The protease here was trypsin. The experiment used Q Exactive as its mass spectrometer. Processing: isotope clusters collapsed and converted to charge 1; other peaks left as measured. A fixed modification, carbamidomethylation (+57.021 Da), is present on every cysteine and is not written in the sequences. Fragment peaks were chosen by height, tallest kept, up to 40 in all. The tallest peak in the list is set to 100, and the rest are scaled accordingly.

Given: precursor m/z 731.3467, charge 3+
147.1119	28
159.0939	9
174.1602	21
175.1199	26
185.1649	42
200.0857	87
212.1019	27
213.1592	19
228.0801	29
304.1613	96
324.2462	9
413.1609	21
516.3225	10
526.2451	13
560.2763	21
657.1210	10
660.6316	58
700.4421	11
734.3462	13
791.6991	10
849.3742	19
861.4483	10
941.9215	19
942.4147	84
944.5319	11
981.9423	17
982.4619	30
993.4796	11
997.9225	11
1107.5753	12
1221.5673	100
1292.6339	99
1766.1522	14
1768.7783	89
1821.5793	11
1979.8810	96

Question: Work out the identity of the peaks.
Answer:
1979.8810,y17
1768.7783,y15
660.6316,y17^3+
185.1649,a2
147.1119,y1
213.1592,b2
941.9215,y16^2+
849.3742,y14^2+
981.9423,y17-NH3^2+
1107.5753,y9
944.5319,y8
700.4421,y6
516.3225,y4

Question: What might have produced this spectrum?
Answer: IVPNAGCDEEYDEALNRVK
How sure: 0.99
Could also be: none